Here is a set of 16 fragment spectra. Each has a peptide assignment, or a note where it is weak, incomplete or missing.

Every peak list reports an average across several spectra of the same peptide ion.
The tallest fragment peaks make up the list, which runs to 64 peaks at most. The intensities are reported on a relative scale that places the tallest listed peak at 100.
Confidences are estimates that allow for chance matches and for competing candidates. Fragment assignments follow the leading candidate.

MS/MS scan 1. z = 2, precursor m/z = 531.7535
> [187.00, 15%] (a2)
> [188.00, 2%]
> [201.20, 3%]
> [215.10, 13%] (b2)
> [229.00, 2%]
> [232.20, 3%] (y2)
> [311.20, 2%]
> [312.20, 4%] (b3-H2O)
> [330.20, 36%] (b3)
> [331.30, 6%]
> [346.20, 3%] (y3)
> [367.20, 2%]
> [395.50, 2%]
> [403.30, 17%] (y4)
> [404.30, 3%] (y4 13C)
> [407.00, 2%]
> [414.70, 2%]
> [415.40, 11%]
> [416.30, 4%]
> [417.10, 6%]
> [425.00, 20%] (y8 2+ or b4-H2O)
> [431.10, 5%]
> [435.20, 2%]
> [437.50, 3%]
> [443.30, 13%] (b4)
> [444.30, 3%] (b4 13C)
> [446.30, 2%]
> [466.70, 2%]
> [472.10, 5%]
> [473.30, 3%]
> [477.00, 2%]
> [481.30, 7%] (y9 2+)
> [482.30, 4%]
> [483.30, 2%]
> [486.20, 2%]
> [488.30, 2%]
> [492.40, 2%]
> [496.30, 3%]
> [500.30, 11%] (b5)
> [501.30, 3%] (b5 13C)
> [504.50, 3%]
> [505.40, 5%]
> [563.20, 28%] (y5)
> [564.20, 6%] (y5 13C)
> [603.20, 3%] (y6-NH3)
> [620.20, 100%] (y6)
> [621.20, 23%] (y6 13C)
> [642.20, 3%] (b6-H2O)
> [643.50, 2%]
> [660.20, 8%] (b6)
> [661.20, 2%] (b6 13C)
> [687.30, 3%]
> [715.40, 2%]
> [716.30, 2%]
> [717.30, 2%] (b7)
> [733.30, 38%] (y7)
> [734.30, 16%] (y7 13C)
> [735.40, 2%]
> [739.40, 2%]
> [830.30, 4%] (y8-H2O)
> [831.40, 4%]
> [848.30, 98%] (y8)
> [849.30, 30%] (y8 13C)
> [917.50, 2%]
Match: TLDLGC[+57.0215]GNGR (confidence 99%)
Modified residues: carbamidomethylation on C6
Calculated monoisotopic mass: 1061.4924 Da
Taxon: Escherichia coli
Residues whose order the peaks leave open: G9-R10

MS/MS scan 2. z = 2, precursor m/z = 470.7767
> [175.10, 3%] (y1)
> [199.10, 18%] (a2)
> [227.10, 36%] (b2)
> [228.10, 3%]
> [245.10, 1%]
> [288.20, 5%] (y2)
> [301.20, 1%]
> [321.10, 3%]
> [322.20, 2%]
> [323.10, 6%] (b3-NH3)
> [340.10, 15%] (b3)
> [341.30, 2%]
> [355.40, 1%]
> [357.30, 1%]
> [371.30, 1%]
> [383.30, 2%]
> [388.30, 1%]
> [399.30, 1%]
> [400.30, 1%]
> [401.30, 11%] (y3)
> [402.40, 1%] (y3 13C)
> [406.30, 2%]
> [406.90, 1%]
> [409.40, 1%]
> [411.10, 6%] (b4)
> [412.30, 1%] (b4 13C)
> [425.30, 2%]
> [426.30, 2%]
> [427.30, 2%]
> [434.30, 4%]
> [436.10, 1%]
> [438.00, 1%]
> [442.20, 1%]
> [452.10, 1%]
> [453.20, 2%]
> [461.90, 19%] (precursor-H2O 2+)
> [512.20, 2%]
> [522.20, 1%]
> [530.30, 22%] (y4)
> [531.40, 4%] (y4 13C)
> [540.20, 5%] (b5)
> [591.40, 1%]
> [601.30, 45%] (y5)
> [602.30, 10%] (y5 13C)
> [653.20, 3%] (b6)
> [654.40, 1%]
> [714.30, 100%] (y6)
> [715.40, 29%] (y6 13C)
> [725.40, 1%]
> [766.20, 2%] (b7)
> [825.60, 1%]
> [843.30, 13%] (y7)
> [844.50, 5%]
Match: PELAELLR (confidence 99%)
Modified residues: none
Calculated monoisotopic mass: 939.5389 Da
Taxon: Escherichia coli
Residues whose order the peaks leave open: none

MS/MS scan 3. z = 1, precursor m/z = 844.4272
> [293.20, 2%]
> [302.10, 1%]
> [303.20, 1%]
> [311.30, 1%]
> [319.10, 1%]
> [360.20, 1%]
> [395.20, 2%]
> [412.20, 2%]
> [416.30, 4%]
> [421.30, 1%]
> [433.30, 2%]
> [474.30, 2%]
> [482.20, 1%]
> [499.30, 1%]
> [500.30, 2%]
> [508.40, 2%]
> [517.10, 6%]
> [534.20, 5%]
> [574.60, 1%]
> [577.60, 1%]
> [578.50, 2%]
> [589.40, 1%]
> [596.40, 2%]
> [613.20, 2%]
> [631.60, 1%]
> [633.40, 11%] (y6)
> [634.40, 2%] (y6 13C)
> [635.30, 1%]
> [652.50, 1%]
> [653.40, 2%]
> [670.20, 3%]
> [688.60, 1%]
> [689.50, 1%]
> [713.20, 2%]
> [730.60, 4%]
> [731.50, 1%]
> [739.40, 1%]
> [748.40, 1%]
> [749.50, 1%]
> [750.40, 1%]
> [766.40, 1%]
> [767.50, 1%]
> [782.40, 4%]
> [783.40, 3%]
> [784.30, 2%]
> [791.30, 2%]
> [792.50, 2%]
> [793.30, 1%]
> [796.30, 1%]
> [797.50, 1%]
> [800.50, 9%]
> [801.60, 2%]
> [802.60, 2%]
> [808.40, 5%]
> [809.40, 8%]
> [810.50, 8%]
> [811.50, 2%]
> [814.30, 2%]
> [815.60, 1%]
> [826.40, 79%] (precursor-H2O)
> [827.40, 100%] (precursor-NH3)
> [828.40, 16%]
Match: NPVTNSGR (confidence 99%)
Modified residues: none
Calculated monoisotopic mass: 843.4199 Da
Taxon: Escherichia coli
Residues whose order the peaks leave open: N1-P2, V3-R8

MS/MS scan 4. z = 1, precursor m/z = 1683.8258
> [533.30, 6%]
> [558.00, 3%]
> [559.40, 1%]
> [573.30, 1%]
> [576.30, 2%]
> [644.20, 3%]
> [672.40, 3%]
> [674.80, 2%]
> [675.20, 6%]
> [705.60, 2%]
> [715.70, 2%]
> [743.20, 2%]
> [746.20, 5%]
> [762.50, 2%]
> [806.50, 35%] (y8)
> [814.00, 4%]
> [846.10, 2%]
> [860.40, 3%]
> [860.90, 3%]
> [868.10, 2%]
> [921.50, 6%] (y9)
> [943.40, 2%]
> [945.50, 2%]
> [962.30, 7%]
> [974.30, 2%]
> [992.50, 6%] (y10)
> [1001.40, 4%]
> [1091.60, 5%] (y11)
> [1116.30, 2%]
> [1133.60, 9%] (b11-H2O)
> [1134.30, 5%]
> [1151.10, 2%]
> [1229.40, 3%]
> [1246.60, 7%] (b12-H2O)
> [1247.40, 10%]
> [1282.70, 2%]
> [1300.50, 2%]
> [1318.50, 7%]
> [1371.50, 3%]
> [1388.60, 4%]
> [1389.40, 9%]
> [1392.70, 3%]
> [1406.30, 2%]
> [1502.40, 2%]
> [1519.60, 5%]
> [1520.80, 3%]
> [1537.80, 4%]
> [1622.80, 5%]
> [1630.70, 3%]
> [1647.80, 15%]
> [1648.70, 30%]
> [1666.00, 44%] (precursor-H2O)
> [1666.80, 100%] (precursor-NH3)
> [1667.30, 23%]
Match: QYTTVVADTGDIAAMK (confidence 99%)
Modified residues: none
Calculated monoisotopic mass: 1682.8185 Da
Taxon: Escherichia coli
Residues whose order the peaks leave open: Q1-V5, T9-K16

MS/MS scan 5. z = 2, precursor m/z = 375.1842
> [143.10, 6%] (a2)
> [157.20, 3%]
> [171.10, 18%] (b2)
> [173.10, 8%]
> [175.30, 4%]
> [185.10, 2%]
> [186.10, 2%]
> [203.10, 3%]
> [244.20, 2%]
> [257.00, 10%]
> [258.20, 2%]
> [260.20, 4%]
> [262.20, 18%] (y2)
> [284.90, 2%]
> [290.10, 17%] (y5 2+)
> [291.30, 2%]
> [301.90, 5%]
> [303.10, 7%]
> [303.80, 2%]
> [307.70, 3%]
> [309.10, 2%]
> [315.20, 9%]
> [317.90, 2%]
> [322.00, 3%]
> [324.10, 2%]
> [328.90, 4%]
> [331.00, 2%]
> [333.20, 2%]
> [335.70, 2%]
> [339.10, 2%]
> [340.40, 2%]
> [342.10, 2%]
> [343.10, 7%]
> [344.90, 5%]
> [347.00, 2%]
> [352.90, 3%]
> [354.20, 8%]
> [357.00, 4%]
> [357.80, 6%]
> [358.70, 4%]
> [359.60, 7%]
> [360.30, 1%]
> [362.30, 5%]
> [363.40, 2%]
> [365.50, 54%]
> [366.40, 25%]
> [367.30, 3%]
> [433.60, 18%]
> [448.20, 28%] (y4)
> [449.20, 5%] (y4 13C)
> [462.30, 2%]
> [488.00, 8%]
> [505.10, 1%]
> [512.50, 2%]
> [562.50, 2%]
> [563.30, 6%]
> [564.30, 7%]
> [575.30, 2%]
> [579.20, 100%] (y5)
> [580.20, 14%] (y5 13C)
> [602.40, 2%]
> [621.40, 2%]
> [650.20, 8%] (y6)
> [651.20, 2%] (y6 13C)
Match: VAMADSR (confidence 95%)
Modified residues: none
Calculated monoisotopic mass: 748.3538 Da
Taxon: Escherichia coli
Residues whose order the peaks leave open: A4-D5, S6-R7

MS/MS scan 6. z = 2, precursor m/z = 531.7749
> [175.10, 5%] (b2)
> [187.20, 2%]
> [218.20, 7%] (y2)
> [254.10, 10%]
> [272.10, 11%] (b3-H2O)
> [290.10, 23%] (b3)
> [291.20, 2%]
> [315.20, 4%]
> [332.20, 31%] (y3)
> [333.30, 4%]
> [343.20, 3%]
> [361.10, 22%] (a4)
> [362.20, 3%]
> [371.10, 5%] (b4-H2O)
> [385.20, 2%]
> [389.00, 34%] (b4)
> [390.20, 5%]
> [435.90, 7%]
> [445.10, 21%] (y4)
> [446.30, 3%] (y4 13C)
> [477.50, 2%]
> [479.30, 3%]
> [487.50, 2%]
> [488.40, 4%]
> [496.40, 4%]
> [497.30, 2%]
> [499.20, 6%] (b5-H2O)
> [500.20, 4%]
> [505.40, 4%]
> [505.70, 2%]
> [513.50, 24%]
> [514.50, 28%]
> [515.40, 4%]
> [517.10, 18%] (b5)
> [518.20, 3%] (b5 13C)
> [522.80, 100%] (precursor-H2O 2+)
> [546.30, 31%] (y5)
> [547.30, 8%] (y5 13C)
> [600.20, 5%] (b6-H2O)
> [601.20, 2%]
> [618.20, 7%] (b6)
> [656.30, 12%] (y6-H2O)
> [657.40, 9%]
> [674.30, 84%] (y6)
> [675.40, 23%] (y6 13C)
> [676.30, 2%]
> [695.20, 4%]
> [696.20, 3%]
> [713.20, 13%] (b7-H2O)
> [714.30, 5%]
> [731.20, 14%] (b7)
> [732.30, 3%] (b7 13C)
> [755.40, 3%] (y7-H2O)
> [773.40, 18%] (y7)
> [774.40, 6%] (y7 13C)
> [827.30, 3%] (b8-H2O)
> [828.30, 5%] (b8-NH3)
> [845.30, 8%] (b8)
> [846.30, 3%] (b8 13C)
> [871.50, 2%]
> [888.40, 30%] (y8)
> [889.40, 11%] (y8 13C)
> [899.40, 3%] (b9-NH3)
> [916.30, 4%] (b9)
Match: SSDVQTLNAK (confidence 99%)
Modified residues: none
Calculated monoisotopic mass: 1061.5353 Da
Taxon: Escherichia coli
Residues whose order the peaks leave open: none

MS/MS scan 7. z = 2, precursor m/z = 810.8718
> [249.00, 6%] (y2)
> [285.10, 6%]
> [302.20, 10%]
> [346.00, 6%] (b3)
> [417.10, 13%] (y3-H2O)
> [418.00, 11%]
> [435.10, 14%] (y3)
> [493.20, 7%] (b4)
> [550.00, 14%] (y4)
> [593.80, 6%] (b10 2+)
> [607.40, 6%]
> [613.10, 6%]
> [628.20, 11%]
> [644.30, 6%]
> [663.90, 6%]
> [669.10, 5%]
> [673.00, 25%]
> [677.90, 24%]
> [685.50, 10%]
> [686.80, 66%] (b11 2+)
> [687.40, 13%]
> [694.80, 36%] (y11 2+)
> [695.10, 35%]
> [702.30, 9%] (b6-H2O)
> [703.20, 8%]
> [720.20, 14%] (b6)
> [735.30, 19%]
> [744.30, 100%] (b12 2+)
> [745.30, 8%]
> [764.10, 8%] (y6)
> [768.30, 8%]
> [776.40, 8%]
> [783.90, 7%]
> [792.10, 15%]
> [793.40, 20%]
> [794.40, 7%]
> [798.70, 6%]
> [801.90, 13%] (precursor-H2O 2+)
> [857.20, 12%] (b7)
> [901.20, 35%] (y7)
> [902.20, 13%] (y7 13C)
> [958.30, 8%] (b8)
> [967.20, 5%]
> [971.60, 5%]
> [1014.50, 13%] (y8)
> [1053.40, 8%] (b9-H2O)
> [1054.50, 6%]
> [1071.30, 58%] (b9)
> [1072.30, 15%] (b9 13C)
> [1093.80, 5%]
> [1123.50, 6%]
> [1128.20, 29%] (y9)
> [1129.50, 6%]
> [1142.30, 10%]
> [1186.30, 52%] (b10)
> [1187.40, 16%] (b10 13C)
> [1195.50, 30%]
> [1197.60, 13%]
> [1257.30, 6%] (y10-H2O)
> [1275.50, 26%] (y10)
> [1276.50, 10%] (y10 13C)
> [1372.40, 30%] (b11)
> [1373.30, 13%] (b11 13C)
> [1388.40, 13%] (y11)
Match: TMLFNIHTLDWDD (confidence 99%)
Modified residues: none
Calculated monoisotopic mass: 1619.7290 Da
Taxon: Escherichia coli
Residues whose order the peaks leave open: T1-M2

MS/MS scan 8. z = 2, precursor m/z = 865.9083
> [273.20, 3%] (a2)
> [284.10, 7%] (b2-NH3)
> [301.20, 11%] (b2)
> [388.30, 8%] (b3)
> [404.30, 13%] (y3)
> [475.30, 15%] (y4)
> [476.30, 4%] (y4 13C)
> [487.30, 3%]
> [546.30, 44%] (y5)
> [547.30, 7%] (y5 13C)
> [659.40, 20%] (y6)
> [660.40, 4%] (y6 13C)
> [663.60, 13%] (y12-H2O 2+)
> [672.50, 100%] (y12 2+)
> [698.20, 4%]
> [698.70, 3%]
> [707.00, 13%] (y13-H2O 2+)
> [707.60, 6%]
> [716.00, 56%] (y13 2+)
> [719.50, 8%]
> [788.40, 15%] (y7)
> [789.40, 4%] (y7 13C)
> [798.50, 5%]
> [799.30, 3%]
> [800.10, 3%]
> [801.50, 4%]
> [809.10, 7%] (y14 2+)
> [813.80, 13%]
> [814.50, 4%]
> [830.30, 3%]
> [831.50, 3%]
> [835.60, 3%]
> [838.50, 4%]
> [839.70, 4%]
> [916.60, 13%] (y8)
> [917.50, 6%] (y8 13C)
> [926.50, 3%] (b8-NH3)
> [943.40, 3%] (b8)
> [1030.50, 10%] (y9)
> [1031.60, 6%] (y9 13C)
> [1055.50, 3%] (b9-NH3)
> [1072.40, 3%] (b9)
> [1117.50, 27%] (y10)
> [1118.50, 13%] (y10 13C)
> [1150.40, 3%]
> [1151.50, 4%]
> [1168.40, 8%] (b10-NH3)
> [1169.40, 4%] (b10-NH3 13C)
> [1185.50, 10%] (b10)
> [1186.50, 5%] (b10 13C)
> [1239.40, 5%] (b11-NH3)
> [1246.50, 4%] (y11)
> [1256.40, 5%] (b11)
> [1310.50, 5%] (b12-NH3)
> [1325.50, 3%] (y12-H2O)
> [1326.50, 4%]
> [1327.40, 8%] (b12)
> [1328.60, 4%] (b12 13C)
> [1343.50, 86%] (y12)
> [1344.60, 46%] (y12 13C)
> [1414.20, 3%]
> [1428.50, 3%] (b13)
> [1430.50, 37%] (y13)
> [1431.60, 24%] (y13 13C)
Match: NWSPESNQEIAATQR (confidence 99%)
Modified residues: none
Calculated monoisotopic mass: 1729.8020 Da
Taxon: Escherichia coli
Residues whose order the peaks leave open: Q14-R15

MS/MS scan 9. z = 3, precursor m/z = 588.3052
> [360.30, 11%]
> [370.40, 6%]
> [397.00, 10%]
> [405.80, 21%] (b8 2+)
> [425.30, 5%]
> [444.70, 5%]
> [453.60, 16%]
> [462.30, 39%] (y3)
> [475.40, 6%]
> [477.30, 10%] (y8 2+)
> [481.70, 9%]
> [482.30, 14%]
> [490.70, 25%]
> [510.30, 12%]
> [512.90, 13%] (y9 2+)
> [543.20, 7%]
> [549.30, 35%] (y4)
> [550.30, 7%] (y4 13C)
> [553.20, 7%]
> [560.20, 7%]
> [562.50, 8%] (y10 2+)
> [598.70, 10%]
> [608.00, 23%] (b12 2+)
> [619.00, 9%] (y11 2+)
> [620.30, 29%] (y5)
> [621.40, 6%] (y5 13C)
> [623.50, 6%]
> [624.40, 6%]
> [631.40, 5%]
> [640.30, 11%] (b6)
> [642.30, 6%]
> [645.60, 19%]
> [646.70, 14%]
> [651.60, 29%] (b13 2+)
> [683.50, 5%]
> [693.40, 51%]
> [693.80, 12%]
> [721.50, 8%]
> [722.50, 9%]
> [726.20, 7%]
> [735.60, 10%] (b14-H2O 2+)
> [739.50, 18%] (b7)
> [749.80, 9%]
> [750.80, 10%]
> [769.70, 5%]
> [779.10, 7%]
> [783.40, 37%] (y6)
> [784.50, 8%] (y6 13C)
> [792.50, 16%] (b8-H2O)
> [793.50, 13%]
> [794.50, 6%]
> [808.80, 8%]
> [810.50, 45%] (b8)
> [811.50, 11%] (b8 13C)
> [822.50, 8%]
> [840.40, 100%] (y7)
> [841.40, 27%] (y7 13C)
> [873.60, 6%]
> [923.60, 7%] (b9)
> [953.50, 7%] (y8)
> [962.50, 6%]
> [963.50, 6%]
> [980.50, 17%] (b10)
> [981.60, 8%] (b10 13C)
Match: QPSDVLVALGYASWEK (confidence 99%)
Modified residues: none
Calculated monoisotopic mass: 1761.8938 Da
Taxon: Escherichia coli
Residues whose order the peaks leave open: Q1-V5, W14-K16

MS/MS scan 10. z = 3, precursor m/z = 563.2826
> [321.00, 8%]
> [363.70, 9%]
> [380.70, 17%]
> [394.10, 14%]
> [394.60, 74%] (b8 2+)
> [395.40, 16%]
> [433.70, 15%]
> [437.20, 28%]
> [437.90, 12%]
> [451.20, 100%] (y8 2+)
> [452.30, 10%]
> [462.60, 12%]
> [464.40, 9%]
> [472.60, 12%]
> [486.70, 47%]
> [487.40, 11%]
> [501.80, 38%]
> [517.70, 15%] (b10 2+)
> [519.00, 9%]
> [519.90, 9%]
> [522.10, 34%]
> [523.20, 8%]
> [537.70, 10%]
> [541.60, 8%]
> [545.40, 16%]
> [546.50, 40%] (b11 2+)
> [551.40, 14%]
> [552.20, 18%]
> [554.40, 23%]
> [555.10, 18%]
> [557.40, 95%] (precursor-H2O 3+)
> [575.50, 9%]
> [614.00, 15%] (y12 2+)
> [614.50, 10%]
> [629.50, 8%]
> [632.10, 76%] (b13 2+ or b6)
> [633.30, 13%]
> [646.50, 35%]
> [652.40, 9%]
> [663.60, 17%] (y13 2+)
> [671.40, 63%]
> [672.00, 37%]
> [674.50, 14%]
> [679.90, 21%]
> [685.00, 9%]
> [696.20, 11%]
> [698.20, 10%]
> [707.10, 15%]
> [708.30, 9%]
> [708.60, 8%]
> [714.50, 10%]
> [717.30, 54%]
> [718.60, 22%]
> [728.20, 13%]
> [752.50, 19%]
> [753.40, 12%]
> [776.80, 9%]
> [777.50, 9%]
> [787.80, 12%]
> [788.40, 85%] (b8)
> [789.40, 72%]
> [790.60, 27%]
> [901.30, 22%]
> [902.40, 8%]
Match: Q[-17.0265]HNVVAGVDMGATHIR (confidence 75%)

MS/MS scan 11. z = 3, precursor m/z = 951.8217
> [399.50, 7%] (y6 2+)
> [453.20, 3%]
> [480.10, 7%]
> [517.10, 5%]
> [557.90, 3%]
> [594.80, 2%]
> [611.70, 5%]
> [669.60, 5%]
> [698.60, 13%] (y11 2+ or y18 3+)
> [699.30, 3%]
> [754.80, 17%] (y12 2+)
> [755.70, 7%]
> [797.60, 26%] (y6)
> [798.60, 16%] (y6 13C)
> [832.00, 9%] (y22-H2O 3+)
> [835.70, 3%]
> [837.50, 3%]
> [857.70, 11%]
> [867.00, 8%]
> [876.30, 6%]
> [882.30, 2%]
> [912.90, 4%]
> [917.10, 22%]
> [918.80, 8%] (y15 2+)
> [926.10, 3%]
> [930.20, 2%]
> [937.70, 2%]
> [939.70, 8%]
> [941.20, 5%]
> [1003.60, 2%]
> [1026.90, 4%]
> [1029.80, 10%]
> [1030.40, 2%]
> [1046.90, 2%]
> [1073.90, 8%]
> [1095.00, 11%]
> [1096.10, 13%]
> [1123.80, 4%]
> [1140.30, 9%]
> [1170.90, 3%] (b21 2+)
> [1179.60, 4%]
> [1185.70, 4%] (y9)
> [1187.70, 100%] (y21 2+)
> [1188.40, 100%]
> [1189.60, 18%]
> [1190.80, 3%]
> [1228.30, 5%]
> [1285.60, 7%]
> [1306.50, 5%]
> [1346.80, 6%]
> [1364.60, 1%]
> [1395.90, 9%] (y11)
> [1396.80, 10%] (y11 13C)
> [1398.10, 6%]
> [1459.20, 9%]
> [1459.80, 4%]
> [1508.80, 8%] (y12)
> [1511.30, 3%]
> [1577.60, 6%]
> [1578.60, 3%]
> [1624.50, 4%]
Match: VWGHPSPAEGLVDLPLIC[+57.0215]DWPNRPK (confidence 90%)
Modified residues: carbamidomethylation on C18
Calculated monoisotopic mass: 2852.4432 Da
Taxon: Escherichia coli
Residues whose order the peaks leave open: V1-H4, P5-G10, L11-D13, P15-L16, I17-D19, W20-P21, N22-K25

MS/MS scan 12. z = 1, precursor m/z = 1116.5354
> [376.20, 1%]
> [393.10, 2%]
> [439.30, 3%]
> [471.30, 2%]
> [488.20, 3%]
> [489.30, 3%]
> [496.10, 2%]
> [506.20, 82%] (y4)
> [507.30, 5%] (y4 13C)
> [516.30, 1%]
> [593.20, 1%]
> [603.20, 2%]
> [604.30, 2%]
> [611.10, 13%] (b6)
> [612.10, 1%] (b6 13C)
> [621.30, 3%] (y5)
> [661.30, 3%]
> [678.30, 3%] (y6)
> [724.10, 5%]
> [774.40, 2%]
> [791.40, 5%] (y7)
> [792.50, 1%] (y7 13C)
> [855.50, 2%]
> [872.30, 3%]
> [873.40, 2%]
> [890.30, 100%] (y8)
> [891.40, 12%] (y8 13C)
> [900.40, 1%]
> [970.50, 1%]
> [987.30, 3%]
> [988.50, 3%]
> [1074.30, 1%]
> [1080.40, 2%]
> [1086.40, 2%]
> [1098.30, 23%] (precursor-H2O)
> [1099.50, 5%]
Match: Q[-17.0265]DVLGDLMSR (confidence 99%)
Modified residues: cyclisation to pyroglutamate on Q1
Calculated monoisotopic mass: 1115.5281 Da
Taxon: Escherichia coli
Residues whose order the peaks leave open: Q1-D2, L7-R10

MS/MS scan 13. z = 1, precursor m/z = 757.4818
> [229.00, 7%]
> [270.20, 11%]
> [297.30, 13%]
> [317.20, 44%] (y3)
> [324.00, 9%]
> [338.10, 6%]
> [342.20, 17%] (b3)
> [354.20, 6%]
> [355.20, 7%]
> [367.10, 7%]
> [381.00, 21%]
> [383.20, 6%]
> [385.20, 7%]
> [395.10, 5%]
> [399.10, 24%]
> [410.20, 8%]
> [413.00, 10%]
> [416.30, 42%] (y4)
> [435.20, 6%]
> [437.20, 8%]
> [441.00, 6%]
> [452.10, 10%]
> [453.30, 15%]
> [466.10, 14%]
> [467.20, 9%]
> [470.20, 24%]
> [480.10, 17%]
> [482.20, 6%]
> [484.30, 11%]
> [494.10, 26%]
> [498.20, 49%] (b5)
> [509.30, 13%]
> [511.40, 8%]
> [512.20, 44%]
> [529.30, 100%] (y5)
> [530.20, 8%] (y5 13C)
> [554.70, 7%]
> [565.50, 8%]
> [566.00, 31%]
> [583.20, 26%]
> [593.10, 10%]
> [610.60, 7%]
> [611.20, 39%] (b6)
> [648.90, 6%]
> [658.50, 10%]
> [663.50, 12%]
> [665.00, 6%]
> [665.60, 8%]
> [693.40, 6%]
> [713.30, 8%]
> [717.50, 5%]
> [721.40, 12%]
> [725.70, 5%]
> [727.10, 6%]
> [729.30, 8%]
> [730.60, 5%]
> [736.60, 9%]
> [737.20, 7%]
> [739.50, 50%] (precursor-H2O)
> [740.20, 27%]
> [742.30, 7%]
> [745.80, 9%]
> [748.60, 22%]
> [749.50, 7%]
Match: VEIVGIK (confidence 99%)
Modified residues: none
Calculated monoisotopic mass: 756.4745 Da
Residues whose order the peaks leave open: V1-E2

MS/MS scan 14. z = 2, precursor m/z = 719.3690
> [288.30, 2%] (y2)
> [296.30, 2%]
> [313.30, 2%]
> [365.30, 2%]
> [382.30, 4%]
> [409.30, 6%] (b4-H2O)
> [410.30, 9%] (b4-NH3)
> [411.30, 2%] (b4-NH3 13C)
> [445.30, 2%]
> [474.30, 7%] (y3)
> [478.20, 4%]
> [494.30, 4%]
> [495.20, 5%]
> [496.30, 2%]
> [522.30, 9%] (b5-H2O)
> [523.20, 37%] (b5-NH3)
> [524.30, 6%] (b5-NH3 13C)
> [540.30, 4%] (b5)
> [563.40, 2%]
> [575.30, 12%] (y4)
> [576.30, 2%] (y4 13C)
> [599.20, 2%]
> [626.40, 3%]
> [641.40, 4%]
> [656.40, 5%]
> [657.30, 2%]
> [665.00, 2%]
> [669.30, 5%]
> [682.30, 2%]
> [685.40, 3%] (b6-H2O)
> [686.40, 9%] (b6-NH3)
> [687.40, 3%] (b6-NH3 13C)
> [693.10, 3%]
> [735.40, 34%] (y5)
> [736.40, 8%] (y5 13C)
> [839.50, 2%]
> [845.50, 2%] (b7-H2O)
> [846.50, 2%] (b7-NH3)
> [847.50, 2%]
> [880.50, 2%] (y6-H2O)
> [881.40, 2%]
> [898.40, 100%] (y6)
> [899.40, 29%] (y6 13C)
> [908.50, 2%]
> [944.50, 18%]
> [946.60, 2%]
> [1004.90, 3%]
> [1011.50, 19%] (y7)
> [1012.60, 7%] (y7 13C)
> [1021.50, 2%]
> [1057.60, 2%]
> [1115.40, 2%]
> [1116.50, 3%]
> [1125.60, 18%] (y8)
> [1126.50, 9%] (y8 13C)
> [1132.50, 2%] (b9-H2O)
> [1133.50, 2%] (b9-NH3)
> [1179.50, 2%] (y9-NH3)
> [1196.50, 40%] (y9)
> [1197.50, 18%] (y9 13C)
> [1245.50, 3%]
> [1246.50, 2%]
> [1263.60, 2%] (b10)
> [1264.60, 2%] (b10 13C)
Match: QIANIYC[+57.0215]TWLR (confidence 99%)
Modified residues: carbamidomethylation on C7
Calculated monoisotopic mass: 1436.7235 Da
Taxon: Escherichia coli
Residues whose order the peaks leave open: Q1-I2

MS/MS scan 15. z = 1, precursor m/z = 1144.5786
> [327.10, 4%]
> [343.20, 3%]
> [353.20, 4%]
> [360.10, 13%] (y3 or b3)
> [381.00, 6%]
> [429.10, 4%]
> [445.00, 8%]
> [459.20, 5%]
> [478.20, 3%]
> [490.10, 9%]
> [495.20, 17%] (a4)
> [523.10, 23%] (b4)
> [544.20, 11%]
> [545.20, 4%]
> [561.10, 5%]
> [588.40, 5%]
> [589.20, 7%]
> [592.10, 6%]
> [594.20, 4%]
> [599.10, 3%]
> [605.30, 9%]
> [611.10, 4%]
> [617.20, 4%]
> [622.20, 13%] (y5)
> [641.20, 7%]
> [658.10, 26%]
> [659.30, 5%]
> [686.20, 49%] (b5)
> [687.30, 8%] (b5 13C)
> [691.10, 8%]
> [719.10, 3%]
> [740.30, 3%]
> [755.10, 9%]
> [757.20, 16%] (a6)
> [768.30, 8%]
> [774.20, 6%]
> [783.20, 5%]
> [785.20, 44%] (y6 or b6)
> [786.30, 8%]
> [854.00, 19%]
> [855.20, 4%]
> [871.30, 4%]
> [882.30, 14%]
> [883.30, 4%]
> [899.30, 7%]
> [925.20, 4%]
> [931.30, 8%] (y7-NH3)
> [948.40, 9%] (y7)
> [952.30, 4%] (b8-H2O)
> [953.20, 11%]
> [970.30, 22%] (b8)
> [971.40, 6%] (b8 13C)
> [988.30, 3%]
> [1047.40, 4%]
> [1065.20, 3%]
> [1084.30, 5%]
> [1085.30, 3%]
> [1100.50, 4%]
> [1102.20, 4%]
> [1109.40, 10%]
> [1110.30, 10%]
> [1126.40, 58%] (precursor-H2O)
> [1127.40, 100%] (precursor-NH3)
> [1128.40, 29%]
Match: PVYYYVNAR (confidence 99%)
Modified residues: none
Calculated monoisotopic mass: 1143.5713 Da
Taxon: Escherichia coli
Residues whose order the peaks leave open: P1-V2, V6-A8

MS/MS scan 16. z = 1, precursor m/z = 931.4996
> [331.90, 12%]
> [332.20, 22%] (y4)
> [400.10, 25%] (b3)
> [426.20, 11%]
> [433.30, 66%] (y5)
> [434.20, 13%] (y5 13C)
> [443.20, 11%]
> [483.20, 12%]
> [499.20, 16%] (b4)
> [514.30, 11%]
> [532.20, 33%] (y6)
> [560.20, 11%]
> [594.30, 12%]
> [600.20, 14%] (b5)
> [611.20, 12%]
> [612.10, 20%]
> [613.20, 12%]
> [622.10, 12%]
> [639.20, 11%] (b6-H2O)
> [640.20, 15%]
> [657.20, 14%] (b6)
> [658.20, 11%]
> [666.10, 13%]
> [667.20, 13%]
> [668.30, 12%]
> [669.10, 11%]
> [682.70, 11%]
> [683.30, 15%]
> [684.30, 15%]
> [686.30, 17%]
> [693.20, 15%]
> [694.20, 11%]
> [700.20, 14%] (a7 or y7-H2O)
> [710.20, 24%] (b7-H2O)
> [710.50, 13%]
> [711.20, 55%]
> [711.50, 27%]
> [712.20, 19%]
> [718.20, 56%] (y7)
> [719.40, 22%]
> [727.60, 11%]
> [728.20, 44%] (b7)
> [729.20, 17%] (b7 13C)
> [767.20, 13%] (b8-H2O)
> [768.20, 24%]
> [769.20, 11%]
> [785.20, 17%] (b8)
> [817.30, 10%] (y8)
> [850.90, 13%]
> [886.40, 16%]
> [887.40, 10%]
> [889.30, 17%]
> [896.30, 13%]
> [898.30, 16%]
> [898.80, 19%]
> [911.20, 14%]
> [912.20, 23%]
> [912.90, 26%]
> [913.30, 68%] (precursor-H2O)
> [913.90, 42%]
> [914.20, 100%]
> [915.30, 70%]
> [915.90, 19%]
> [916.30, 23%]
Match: NVWVTGAGK (confidence 99%)
Modified residues: none
Calculated monoisotopic mass: 930.4923 Da
Taxon: Escherichia coli
Residues whose order the peaks leave open: none

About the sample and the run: The biological material was derived from Escherichia coli. Fragmentation was done with CID. Expect fragment mass errors of up to 0.5 m/z.